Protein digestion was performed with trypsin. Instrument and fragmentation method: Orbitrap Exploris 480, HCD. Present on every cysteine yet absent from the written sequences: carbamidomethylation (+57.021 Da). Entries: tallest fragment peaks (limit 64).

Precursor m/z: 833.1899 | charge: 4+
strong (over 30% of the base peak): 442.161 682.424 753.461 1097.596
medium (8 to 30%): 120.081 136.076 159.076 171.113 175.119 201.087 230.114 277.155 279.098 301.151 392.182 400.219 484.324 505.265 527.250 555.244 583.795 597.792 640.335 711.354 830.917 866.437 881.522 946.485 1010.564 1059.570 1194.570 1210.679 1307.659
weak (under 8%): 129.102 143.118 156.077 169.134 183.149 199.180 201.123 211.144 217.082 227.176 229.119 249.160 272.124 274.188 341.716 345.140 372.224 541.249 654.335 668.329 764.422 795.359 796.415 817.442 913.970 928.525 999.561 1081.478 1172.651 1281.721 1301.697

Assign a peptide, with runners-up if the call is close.
TGAAVTAEEHNIIGGLGSAVAEALSEQAPTPLVR
P(correct): 99%

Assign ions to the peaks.
y6 682.424, y7 753.461, y10 1097.596, y8 881.522, y4 484.324, b3 230.114, b4 301.151, b13 1307.659, y9 1010.564, b12 1194.570, b2 159.076, y1 175.119, b5 400.219, b19-H2O++ 866.437, b15++ 711.354, internal-AE 201.087, y11 1210.679, b12++ 597.792, b18-H2O++ 830.917, internal-AV 171.113, internal-VT 201.123, internal-PL-CO 183.149, internal-II 227.176, internal-II-CO 199.180, internal-SE 217.082, internal-AEA 272.124, y6++ 341.716, internal-AV-CO 143.118, b11++ 541.249, b17++ 796.415, y12 1281.721, y16-H2O++ 817.442, y2 274.188, a5 372.224, internal-SEQ 345.140, internal-PL 211.144, b13++ 654.335

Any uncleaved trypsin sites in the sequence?
There are none.

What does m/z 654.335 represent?
m/z 654.335: b13++, the first 13 residues (TGAAVTAEEHNII), charge 2+.

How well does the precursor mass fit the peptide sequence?
The mass error is +1.3 ppm, as the calculated m/z is 833.1889.